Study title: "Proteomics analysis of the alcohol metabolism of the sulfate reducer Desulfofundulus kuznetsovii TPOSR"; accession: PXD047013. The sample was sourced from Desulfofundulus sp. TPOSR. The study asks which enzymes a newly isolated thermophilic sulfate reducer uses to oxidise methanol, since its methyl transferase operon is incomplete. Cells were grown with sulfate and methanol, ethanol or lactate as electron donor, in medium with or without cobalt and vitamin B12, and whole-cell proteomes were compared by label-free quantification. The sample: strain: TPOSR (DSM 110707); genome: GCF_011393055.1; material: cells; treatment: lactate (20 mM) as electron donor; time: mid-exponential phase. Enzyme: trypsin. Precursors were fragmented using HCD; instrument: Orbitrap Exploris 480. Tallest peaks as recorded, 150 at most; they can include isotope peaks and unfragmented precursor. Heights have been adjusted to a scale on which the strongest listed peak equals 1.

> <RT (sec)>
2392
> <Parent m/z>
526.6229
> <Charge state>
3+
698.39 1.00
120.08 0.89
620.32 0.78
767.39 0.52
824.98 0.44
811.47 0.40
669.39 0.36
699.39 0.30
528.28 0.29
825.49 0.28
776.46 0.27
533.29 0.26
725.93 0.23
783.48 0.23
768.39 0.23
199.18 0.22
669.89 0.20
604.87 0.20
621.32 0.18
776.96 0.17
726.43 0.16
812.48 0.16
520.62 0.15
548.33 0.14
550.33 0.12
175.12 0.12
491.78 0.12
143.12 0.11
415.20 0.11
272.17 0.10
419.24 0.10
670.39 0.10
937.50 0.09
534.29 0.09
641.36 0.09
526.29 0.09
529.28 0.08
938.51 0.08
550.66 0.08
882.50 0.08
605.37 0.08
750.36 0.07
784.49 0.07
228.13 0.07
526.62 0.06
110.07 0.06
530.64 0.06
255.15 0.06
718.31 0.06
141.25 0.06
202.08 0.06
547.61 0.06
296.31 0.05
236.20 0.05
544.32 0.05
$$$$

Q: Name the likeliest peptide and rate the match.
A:
#1 REELLGLFSNFPR [99%]

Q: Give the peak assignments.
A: {"175.12": "y1", "272.17": "y2", "419.24": "y3", "533.29": "y4", "620.32": "y5", "767.39": "y6", "937.50": "y8", "415.20": "b3", "528.28": "b4", "641.36": "b5", "698.39": "b6", "811.47": "b7", "255.15": "y2-17", "750.36": "y6-17", "670.39": "a6", "783.48": "a7", "520.62": "precursor-18^3", "202.08": "internal SN", "120.08": "imm F", "529.28": "b4+i", "621.32": "y5+i", "699.39": "b6+i", "768.39": "y6+i", "784.49": "a7+i", "812.48": "b7+i", "938.51": "y8+i"}